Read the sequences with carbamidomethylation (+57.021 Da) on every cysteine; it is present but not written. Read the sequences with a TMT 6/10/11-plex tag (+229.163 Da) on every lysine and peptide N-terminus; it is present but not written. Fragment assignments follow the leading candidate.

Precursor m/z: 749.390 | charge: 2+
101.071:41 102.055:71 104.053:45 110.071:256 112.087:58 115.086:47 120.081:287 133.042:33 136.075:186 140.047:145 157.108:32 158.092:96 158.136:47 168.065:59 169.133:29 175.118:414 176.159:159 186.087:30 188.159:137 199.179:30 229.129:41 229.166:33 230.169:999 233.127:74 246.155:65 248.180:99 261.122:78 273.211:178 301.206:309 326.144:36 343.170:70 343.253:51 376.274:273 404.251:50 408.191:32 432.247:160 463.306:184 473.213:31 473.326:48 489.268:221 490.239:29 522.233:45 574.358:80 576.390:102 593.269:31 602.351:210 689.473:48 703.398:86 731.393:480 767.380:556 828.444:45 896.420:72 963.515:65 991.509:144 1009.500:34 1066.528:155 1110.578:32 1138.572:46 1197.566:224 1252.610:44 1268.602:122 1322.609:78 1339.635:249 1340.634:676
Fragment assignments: y1 = 175.118; y2 = 246.155; y6 = 767.380; y7 = 896.420; y8 = 1009.500; y9 = 1066.528; y10 = 1197.566; b1 = 301.206; b2 = 432.247; b3 = 489.268; b4 = 602.351; b5 = 731.393; b6 = 828.444; b7 = 991.509; b8 = 1138.572; b9 = 1252.610; y1-H2O = 157.108; y1-NH3 = 158.092; y2-NH3 = 229.129; y3-NH3 = 343.170; y4-NH3 = 490.239; a1 = 273.211; a2 = 404.251; a4 = 574.358; a5 = 703.398; a7 = 963.515; a8 = 1110.578; internal NA = 186.087; internal PY-CO = 233.127; internal PY = 261.122; internal PYF = 408.191; internal PYFN = 522.233; internal PYFNA = 593.269; immonium E = 102.055; immonium M = 104.053; immonium R-NH3 = 112.087; immonium F = 120.081; immonium Y = 136.075; tag ion = 230.169
Candidate: AMGIEPYFNAR (99%)
Mods: only the fixed ones
Molecular formula: C65[13C]4H105N16[15N]O18S
Theoretical neutral mass: 1496.7649 Da
Backbone bonds with an ion: 10 of 10
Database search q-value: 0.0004
Protein: VWFC domain-containing protein (NEMVEDRAFT_v1g203613, A7RXH8)
Observed mass: 1496.765 Da
Residues whose order the peaks leave open: none

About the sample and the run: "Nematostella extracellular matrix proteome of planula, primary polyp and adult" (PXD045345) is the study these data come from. Sample from Nematostella vectensis. Experimental condition: material: decellularized mesoglea (extracellular matrix). Digest: trypsin. Mass spectrometer used: Q Exactive.